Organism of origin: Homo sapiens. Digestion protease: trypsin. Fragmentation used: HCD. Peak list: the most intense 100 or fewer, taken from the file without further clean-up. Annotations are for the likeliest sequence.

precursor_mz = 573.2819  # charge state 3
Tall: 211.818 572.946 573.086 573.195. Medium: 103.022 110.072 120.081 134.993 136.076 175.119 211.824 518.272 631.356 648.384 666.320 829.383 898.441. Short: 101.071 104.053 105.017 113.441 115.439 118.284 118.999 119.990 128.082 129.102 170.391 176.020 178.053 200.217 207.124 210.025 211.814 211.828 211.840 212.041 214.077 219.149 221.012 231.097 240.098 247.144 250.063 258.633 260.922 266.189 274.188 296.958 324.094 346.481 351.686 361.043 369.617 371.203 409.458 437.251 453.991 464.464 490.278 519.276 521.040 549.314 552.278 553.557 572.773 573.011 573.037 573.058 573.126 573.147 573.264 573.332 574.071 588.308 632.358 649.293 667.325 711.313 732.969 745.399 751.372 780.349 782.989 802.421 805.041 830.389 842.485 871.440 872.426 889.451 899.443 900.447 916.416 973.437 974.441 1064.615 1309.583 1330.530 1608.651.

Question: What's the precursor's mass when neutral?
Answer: Result 1716.824 Da; calc: (m/z − 1.00728) × 3.

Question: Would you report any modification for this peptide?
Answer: None.

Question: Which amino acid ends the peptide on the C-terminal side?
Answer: R, that is, arginine.

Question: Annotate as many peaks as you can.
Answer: 120.081 -> Imm-F | 136.076 -> Imm-Y | 175.119 -> y1 | 219.149 -> int VF-CO | 247.144 -> int VF | 274.188 -> y2 | 371.203 -> b3 | 437.251 -> y3 | 490.278 -> a4 | 518.272 -> b4 | 519.276 -> b4 M+1 | 552.278 -> y4 | 631.356 -> b5 | 632.358 -> b5 M+1 | 649.293 -> y5-NH3 | 666.320 -> y5 | 667.325 -> y5 M+1 | 745.399 -> b6 | 802.421 -> b7 | 829.383 -> y6 | 830.389 -> y6 M+1 | 871.440 -> b8-H2O | 872.426 -> b8-NH3 | 889.451 -> b8 | 916.416 -> y7 | 973.437 -> y8 | 974.441 -> y8 M+1

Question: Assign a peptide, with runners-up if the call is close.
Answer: RDVFLNGSYNDYVR
Est. probability: 99%

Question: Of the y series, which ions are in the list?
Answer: y1, y2, y3, y4, y5, y6, y7 and y8.

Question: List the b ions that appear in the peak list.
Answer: b3, b4, b5, b6, b7 and b8.

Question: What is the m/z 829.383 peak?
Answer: The peak at m/z 829.383 is y6: the last 6 residues (YNDYVR), charge 1+.